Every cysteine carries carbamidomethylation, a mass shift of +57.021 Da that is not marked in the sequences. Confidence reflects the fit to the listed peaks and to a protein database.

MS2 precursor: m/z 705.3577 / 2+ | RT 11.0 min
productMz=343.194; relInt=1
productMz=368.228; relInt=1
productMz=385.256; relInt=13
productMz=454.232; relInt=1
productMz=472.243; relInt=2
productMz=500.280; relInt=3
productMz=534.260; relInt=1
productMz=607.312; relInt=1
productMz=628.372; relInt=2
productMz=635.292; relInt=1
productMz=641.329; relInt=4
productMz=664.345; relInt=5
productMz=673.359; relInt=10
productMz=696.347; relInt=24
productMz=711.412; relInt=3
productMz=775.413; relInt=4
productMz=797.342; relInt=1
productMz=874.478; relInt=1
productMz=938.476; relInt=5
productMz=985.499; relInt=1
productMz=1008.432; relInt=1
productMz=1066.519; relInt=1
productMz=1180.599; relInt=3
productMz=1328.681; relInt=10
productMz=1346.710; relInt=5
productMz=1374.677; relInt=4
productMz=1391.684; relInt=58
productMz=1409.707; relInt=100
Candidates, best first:
* QTLEYM(+15.99)KDPIR (prob. 0.99)
Elemental formula: C61H100N16O20S
Calculated mass: 1408.7021 Da
Error: -0.9 ppm
Explained intensity: 68%
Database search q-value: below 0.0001
Organism: Akkermansia muciniphila
Neutral mass: 1408.701 Da
Order not shown by the fragments: P9-R11
Peaks accounted for: b3 (343.194), y3-NH3 (368.228), y3 (385.256), b4-H2O (454.232), b4 (472.243), y4 (500.280), y8²⁺ (534.260), y5 (628.372), b5 (635.292), y10²⁺ (641.329), prec-CH4SO²⁺ (673.359), prec-H2O²⁺ (696.347), y6-CH4SO (711.412), y6 (775.413), y7-CH4SO (874.478), y7 (938.476), b8-NH3 (1008.432), y9 (1180.599), prec (1409.707)

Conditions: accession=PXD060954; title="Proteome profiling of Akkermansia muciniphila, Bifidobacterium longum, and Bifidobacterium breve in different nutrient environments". Sample organism: Akkermansia muciniphila ATCC BAA-835. Sample details: strain: ATCC BAA-835; treatment: monoculture; medium: BHI base medium; material: cell pellet; time: 24 h. Proteins were subjected to digestion with trypsin. Spectra were acquired on timsTOF Pro.